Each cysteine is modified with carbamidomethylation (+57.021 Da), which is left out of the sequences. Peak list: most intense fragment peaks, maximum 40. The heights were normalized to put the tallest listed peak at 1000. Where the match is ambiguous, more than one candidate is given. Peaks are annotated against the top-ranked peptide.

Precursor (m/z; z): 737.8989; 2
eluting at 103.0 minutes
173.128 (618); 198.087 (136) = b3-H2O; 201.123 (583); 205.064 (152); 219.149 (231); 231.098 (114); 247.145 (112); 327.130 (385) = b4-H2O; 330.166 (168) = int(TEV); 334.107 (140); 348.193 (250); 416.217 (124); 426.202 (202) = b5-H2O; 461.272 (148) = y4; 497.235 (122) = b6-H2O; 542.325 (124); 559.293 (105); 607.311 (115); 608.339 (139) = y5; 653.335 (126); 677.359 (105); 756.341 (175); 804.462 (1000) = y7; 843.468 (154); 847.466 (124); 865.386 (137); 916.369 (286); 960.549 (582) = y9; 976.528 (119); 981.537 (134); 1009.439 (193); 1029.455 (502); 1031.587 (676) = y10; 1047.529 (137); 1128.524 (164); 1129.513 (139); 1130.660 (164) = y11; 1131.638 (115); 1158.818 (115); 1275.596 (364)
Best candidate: GGTEVAGVPVFNTVK (90%)
Formula: C66H107N17O21 | Calculated monoisotopic mass: 1473.7827 Da | Matched intensity: 39% | Source protein: Succinyl-CoA ligase alpha subunit (sucD1, O67729) | Taxon: Aquifex aeolicus | Precursor neutral mass: 1473.783 Da | Residues the ladder does not order: G1-E4, G7-V8, P9-V10, N12-K15

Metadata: The sample under study is from Aquifex aeolicus. Proteolytic enzyme: trypsin. MS instrument: Q Exactive | fragmentation: HCD.